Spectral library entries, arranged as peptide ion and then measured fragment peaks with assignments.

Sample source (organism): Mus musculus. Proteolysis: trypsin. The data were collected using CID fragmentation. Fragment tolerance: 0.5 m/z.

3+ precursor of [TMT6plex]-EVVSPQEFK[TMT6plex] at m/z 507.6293
(225.99;3)
(230.18;22)
(231.16;2)
(317.81;6)
(326.78;6)
(349.20;6)
(355.14;5)
(376.19;100) [y1]
(377.18;34) [y1+i]
(378.27;3)
(395.14;4)
(426.15;2)
(430.66;8)
(435.36;15) [b6(2+)]
(439.20;35) [y5(2+)]
(439.84;20)
(441.10;4)
(442.08;2)
(458.16;3) [b2]
(472.76;3)
(474.10;3)
(480.10;4)
(481.24;4)
(482.93;6) [y6(2+)]
(485.75;4)
(487.04;27)
(489.91;6)
(491.08;22)
(493.68;5)
(495.73;13)
(496.58;4)
(499.63;83) [b7(2+)]
(501.61;40) [parent-18(3+)]
(504.13;3)
(523.30;33) [y2]
(524.25;13) [y2+i]
(525.14;2)
(541.81;2)
(557.14;6) [b3]
(558.10;3)
(559.25;2)
(569.06;2)
(573.54;37) [b8(2+)]
(638.01;22)
(639.03;70)
(640.13;17)
(644.18;32) [b4]
(645.21;11) [b4+i]
(652.13;10) [y3]
(653.27;4) [y3+i]
(657.07;9)
(657.99;5)
(696.73;3)
(785.13;15)
(786.24;4)
(839.14;3)
(842.24;2)
(856.18;16)
(857.24;26)
(858.29;13)
(859.15;22)
(860.21;23)
(861.23;4)
(869.25;4)
Confidence: confident

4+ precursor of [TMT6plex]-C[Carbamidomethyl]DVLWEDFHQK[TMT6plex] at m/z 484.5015
(159.08;2)
(186.91;1)
(230.13;3)
(288.71;11)
(302.74;6)
(313.22;1)
(336.85;1)
(345.17;1)
(358.24;3)
(359.19;24) [y1-17 or b4(2+)]
(366.92;34)
(367.80;4)
(376.10;2) [y1]
(385.20;1)
(394.59;3) [y4(2+)]
(401.31;1)
(406.94;50) [y7(3+)]
(436.85;1)
(438.59;2)
(444.66;27) [y8(3+)]
(445.58;3)
(449.88;1)
(452.23;24) [y5(2+) or b5(2+)]
(458.20;2)
(464.41;1)
(465.99;2)
(467.11;3)
(469.39;2)
(470.71;1)
(475.12;1)
(478.30;7)
(505.13;5) [b2]
(505.93;1) [b2+i]
(515.24;1)
(516.82;35) [y6(2+) or b6(2+)]
(546.72;3)
(547.47;4)
(554.76;1)
(574.41;2)
(591.16;2)
(603.29;3)
(604.12;27) [b3]
(605.15;5) [b3+i]
(609.83;100) [y7(2+)]
(622.23;1)
(645.72;1)
(647.03;6)
(648.12;4)
(648.80;3)
(665.67;2)
(666.31;24) [y8(2+)]
(667.50;1)
(717.13;14) [b4]
(718.07;10)
(719.09;9)
(720.02;2)
Confidence: confident